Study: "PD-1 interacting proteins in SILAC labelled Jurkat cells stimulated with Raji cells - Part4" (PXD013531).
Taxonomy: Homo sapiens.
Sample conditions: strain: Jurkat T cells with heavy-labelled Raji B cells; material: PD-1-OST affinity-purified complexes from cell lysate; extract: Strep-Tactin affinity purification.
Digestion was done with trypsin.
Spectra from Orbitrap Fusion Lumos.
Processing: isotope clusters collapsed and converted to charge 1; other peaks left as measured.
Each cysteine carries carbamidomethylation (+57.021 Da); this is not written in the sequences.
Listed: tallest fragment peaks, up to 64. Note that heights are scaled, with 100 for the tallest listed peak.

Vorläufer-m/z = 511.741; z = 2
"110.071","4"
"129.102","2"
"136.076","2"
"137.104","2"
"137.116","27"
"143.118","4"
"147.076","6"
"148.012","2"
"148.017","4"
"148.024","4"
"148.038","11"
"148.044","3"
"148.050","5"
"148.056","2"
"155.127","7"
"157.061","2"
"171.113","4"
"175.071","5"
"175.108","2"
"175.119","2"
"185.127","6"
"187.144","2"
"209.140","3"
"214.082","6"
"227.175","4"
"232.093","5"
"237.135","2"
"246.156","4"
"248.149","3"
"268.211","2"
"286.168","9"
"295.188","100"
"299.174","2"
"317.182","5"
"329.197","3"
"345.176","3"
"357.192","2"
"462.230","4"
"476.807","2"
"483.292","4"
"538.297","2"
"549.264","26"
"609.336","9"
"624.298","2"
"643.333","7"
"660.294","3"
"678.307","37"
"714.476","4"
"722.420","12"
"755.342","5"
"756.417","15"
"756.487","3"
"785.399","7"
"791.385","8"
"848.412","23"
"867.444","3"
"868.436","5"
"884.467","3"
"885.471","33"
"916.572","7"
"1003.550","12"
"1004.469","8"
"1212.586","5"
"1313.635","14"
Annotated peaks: 175.119 y1+ +R, 246.156 y2+ +A, 462.230 y4+ +SE, 549.264 y5+ +S, 678.307 y6+ +E, 791.385 y7+ +L, 848.412 y8+ +G, 175.071 b2+ +SS, 232.093 b3+ +G, 345.176 b4+ +L, 357.192 y3-H2O+, 660.294 y6-H2O+, 157.061 b2-H2O+, 214.082 b3-H2O+, 147.076 a2+, 317.182 a4+
Candidates:
#1 SSGLESSEAR	0.99
Chemical formula: C39H67N13O19
Backbone bonds with an ion: 7 of 9
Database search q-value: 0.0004
Source protein: ADP-ribosylation factor GTPase-activating protein 2 (ARFGAP2, Q8N6H7)
Residues: 413-422
Organism: Homo sapiens